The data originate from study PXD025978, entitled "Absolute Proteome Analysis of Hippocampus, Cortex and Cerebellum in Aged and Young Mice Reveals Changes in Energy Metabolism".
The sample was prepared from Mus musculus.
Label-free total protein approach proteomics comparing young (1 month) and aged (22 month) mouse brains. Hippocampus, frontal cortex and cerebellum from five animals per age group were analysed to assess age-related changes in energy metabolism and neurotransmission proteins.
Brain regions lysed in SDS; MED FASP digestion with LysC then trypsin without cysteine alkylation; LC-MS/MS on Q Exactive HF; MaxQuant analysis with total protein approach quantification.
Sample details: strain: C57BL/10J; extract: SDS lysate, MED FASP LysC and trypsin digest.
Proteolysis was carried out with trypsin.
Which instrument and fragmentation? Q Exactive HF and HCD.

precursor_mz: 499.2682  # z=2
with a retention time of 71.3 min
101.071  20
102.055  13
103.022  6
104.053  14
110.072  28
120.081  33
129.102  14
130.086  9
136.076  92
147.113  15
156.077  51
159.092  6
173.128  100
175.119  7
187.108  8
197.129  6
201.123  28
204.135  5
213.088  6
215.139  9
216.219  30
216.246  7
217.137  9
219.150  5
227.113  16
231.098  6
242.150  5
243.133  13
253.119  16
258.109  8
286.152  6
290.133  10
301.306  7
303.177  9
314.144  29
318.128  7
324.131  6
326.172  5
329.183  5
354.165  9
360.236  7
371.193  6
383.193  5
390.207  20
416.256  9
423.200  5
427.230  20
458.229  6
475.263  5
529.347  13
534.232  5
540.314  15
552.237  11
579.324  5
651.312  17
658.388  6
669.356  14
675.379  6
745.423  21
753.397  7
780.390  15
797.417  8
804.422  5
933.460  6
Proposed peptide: SLQELLSAH
Posterior probability: 99%
Other contenders: none in contention
Calculated mass: 996.5240 Da | Error: -2.2 ppm | Explained intensity: 43% | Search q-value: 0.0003 | Species: Mus musculus | Measured neutral mass: 996.522 Da
Peak labels: imm(Q) = 101.071 | imm(E) = 102.055 | imm(H) = 110.072 | y1 = 156.077 | a2 = 173.128 | b2 = 201.123 | y2 = 227.113 | y3 = 314.144 | b3 = 329.183 | int(LQE) = 371.193 | y7-H2O 2+ = 390.207 | y4 = 427.230 | b4 = 458.229 | y5 = 540.314 | y6 = 669.356 | y7-NH3 = 780.390 | y7 = 797.417